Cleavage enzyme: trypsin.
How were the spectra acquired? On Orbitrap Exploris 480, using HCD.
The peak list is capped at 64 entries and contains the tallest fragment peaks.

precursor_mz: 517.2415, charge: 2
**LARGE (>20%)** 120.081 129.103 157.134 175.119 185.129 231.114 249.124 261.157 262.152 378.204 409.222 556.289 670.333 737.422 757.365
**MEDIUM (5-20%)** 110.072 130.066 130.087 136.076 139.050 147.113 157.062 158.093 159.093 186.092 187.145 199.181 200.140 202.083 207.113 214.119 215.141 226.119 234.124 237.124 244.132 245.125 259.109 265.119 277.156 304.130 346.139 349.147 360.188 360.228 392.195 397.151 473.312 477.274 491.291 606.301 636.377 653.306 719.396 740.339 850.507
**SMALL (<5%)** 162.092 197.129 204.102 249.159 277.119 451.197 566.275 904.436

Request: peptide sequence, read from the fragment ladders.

Precursor at m/z 517.2415 and 2+, hence neutral mass 1032.468 Da.

From a start of water plus a proton (19.018), the y ions read from the C-terminal end:
y1 175.119: +156.101 = R
y2 262.152: +87.033 = S
y3 409.222: +147.070 = F
y4 556.289: +147.067 = F
y5 670.333: +114.044 = N
y6 757.365: +87.032 = S
y7 904.436: +147.071 = F
The whole peptide (MH+) lies 129.04 above the last y ion, matching E

Peptide: EFSNFFSR | calculated mass: 1032.466 Da.

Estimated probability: 99%
Peak identities: {"y1": 175.119, "y2": 262.152, "y3": 409.222, "y4": 556.289, "y5": 670.333, "y6": 757.365, "y7": 904.436, "b2": 277.119, "y1-NH3": 158.093, "y2-NH3": 245.125, "y3-NH3": 392.195, "y5-NH3": 653.306, "y6-NH3": 740.339, "b2-H2O": 259.109, "b3-H2O": 346.139, "a2": 249.124, "int SN": 202.083, "immonium F": 120.081}
Likely co-fragmented peptide: AIITYLVNK [z=2] - y1 147.113, b2 185.129, y2 261.157, y3 360.228, y4 473.312, y5 636.377, y6 737.422, y7 850.507